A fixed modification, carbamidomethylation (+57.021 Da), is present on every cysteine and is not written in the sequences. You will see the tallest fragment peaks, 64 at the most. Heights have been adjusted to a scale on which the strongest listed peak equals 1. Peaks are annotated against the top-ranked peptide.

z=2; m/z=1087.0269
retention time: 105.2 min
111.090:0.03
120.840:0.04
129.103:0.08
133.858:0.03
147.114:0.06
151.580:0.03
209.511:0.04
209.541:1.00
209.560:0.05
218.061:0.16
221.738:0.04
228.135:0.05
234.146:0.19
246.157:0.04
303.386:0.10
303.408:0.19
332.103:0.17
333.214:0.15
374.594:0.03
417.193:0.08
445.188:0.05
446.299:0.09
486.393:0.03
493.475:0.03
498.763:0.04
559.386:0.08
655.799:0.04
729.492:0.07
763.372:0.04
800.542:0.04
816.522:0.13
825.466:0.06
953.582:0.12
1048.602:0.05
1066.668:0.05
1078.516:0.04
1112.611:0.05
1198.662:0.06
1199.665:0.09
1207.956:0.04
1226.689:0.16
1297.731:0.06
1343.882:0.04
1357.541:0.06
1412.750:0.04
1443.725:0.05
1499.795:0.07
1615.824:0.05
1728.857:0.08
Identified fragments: y(1) +K 147.11, y(2) +S 234.15, y(3) +V 333.21, y(4) +L 446.30, y(5) +L 559.39, y(7) +GL 729.49, y(8) +S 816.52, y(9) +H 953.58, y(10) +L 1066.67, y(11) +C 1226.69, y(12) +A 1297.73, y(13) +D 1412.75, y(14) +S 1499.80, y(16) +ND 1728.86, b(2) +GC 218.06, b(3) +N 332.10, b(4) +L 445.19, b(12) 1357.54, y(1)-H2O 129.10, a(4) 417.19, prec-NH3 2+ 1078.52, internal NL 228.14
Putative peptide: GCNLNDSDACLHSGLLLVSK, probability 99%
PTMs: only the fixed ones
Bonds covered: 16 of 19
Observed mass: 2172.039 Da

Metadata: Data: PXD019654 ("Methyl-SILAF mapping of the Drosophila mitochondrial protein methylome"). The sample material stems from Drosophila melanogaster. Digestion: trypsin. Fragmentation type: HCD.